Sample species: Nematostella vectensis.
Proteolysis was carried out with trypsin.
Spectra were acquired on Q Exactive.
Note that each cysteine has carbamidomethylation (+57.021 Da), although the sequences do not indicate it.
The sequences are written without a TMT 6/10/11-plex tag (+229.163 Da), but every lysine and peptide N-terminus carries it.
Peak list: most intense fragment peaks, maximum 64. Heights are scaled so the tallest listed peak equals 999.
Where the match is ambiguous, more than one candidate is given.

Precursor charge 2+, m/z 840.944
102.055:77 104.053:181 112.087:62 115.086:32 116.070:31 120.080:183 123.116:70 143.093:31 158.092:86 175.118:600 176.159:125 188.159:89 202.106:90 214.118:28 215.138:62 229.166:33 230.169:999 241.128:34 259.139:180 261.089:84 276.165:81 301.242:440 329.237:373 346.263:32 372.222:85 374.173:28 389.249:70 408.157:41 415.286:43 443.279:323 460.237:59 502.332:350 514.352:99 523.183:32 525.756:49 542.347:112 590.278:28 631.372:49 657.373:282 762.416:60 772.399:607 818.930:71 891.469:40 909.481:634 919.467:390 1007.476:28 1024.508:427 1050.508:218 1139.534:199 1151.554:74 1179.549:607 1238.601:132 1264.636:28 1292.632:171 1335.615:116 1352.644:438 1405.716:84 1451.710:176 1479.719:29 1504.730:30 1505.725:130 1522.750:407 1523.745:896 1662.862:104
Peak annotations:
* 175.12 = y1
* 276.17 = y2
* 389.25 = y3
* 502.33 = y4
* 631.37 = y5
* 762.42 = y6
* 909.48 = y7
* 1024.51 = y8
* 1139.53 = y9
* 1238.60 = y10
* 1352.64 = y11
* 329.24 = b1
* 443.28 = b2
* 542.35 = b3
* 657.37 = b4
* 772.40 = b5
* 919.47 = b6
* 1050.51 = b7
* 1179.55 = b8
* 1292.63 = b9
* 1405.72 = b10
* 158.09 = y1-NH3
* 259.14 = y2-NH3
* 372.22 = y3-NH3
* 891.47 = y7-H2O
* 1007.48 = y8-NH3
* 1335.62 = y11-NH3
* 301.24 = a1
* 415.29 = a2
* 514.35 = a3
* 1151.55 = a8
* 1264.64 = a9
* 214.12 = internal NV
* 215.14 = internal LT
* 261.09 = internal ME
* 374.17 = internal MEI
* 408.16 = internal FME
* 523.18 = internal DFME
* 102.06 = Imm-E
* 104.05 = Imm-M
* 112.09 = Imm-R-NH3
* 120.08 = Imm-F
* 230.17 = whole tag
Best match: VNVDDFMEILTR - 99%
Mods: only the fixed ones
Calculated mass: 1679.8755 Da
Cleavages seen: 11 of 11
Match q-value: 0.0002
Protein match: Uncharacterized protein (NEMVEDRAFT_v1g243450, A7S7W7)
Residues: 634-645
Protein's organism: Nematostella vectensis
Observed mass: 1679.873 Da
Order taken from the database: none